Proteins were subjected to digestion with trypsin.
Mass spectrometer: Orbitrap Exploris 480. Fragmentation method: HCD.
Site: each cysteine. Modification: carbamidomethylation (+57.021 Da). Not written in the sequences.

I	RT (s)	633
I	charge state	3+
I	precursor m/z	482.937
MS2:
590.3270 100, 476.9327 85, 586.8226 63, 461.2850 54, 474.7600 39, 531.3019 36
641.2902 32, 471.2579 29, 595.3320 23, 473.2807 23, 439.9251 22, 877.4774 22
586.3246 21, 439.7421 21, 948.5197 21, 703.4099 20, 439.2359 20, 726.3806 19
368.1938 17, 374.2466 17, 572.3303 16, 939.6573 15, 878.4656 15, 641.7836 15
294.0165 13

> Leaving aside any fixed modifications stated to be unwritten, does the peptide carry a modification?
No modifications to list.

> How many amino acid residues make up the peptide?
Number of residues: 13.

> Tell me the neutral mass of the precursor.
1445.789 Da, calculated as (m/z − 1.00728) × 3.

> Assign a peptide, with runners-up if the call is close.
1. EKQIASSIESAKR, probability 99%

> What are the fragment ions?
ion	m/z
b3-H2O	368.1938
y3	374.2466
y8 2+	439.2359
y12 3+	439.9251
y4	461.2850
y9 2+	474.7600
parent-H2O 3+	476.9327
y10 2+	531.3019
y11-H2O 2+	586.3246
y11-NH3 2+	586.8226
y5	590.3270
y11 2+	595.3320
y6	703.4099
b7-H2O	726.3806
y8	877.4774
y9	948.5197